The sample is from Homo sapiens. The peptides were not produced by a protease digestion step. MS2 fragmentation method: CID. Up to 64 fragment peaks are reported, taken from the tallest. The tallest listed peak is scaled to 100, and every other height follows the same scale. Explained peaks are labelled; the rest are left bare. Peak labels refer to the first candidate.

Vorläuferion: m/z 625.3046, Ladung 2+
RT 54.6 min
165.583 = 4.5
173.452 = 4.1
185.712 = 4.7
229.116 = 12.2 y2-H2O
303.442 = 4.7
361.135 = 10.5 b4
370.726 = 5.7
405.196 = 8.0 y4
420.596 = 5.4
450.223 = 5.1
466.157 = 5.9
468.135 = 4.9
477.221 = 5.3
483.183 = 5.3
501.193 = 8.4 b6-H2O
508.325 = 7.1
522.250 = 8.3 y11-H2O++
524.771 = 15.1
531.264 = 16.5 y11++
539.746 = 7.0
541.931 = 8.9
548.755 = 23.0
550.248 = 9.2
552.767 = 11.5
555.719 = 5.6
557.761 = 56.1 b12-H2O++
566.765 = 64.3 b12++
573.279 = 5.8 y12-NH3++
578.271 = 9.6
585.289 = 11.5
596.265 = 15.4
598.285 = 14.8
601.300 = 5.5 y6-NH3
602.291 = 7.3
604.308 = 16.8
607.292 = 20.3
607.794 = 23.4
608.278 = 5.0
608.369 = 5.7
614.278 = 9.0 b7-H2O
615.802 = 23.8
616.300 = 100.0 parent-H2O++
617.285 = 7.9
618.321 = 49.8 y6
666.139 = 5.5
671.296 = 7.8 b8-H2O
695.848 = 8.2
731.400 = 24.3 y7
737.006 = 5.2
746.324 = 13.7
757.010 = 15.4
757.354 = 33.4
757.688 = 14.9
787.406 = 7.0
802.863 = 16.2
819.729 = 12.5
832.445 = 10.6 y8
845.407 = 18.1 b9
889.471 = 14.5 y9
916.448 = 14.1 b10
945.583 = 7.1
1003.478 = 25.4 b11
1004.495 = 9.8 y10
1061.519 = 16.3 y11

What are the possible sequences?
1) STGDGTLGRASEV, probability 0.99

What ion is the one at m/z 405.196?
m/z 405.196 is identified as y4, representing the last 4 residues (ASEV), charge 1+.

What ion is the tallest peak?
The signal at m/z 616.300 is annotated parent-H2O++: the whole peptide after loss of water.